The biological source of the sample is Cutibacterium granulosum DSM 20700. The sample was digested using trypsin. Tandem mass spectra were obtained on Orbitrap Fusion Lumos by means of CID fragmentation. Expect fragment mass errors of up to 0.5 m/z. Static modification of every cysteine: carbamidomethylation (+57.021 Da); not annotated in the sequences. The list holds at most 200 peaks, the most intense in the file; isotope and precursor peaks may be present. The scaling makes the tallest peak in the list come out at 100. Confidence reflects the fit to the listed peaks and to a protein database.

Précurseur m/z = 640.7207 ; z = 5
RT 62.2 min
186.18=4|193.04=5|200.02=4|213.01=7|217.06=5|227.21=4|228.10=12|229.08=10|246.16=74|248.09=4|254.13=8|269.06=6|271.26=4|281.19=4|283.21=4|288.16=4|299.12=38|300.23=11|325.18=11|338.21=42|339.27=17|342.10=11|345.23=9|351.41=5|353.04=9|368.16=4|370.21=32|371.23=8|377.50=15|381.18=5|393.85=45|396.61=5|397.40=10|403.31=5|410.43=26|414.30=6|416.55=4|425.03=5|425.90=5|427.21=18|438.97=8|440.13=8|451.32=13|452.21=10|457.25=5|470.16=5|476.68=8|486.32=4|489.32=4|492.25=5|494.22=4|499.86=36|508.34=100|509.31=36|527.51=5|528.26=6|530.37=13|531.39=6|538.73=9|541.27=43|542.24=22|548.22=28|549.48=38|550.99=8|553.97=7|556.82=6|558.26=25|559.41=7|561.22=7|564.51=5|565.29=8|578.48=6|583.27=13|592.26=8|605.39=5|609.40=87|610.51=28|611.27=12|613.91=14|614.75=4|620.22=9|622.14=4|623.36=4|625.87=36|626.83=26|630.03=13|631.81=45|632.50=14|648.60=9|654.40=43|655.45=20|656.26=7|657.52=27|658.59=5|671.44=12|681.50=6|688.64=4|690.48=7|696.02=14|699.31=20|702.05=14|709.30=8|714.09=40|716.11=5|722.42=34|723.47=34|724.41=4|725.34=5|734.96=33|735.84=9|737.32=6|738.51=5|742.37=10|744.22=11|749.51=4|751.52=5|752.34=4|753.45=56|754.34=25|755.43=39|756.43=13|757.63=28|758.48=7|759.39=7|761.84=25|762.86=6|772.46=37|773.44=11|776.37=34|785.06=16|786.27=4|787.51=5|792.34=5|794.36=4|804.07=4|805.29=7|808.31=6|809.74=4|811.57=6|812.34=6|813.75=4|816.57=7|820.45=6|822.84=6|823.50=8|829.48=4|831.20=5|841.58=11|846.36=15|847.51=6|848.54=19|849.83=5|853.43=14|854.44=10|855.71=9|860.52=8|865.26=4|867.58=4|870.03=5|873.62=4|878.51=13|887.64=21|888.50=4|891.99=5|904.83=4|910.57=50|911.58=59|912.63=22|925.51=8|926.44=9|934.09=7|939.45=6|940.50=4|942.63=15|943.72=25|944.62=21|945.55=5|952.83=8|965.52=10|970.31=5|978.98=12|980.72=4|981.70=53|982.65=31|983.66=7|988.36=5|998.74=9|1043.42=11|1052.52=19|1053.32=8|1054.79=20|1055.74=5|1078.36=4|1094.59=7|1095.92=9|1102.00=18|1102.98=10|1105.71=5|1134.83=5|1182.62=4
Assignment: VGAAVEHALEESWGHSLLSEVPDPAKEDAR
Estimated confidence: 99%
Chemical formula: C139H215N39O48; Calculated mass: 3198.5582 Da; Source protein: Glutamyl-tRNA(Gln) amidotransferase subunit A (gatA, A0A9X5LTY4)
Assignments: 228.10 (b3) | 246.16 (y2) | 299.12 (b4) | 393.85 (y7++) | 451.32 (y8++) | 499.86 (y9++) | 549.48 (y10++) | 613.91 (y11++) | 657.52 (y12++) | 714.09 (y13++) | 734.96 (b21+++) | 848.54 (b9) | 887.64 (b17++)